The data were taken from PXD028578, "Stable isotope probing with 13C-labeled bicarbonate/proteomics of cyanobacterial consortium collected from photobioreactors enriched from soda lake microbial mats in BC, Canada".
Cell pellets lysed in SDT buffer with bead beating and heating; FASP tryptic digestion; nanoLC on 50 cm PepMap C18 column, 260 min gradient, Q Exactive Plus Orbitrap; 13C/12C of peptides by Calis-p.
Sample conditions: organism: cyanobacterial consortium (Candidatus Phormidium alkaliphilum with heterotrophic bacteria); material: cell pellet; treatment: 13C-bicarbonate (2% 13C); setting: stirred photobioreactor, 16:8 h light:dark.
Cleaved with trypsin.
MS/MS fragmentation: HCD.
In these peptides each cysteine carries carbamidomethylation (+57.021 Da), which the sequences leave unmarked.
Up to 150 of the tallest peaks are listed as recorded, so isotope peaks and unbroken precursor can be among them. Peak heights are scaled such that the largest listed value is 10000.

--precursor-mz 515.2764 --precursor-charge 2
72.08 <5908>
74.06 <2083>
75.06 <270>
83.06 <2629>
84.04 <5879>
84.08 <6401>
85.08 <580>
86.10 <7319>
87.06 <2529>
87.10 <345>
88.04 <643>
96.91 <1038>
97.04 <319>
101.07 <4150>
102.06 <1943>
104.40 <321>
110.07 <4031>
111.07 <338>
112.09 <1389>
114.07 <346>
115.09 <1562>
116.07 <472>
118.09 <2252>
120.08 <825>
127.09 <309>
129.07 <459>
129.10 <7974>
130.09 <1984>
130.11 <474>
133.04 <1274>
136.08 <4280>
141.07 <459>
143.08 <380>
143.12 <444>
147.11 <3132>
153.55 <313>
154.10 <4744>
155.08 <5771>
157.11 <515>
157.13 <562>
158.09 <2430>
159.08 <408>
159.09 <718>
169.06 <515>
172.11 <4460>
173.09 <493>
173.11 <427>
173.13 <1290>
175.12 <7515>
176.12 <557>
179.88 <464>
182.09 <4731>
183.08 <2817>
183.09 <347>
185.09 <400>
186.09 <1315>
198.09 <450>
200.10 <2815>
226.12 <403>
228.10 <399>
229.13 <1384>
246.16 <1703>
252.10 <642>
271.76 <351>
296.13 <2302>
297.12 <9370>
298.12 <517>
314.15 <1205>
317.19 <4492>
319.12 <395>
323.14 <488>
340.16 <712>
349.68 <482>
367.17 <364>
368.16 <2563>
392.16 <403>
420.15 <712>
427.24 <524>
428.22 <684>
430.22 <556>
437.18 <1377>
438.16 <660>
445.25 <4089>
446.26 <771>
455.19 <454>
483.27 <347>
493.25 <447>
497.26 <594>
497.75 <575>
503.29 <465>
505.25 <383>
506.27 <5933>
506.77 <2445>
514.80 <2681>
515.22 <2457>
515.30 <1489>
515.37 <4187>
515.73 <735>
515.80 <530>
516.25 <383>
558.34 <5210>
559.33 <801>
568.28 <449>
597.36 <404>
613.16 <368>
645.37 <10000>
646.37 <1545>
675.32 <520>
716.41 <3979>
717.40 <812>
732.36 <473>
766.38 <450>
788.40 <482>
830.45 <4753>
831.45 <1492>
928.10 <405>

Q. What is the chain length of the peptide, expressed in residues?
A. The peptide is 10 residues long.

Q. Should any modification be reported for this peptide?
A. Nope.

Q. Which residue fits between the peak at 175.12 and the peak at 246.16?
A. For a gap of 71.04, the match is alanine (A), with residue mass 71.04.

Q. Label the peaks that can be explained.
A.
84.04 Q-NH3 immonium
86.10 L/I immonium
87.06 N immonium
87.10 L/I immonium 13C
101.07 a1
112.09 R-NH3 immonium
115.09 internal AA-CO
141.07 internal AS-H2O
143.08 internal AA
157.11 y1-H2O
158.09 y1-NH3
159.08 internal AS
172.11 a2
173.11 a2 13C
175.12 y1
176.12 y1 13C
182.09 b2-H2O
183.08 b2-NH3
186.09 internal AN
200.10 b2
229.13 y2-NH3
246.16 y2
296.13 b3-H2O
297.12 b3-NH3
298.12 b3-NH3 13C
314.15 b3
317.19 y3
367.17 b4-H2O
368.16 b4-NH3
428.22 y4-NH3
445.25 y4
446.26 y4 13C
455.19 b5-NH3
506.27 prec-H2O 2+
506.77 prec-H2O 2+ 13C
558.34 y5
559.33 y5 13C
568.28 b6-NH3
645.37 y6
646.37 y6 13C
716.41 y7
717.40 y7 13C
766.38 b8-H2O
830.45 y8
831.45 y8 13C

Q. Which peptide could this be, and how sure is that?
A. {"QANASLQAAR": "99%"}

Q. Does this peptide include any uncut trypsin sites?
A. It has none.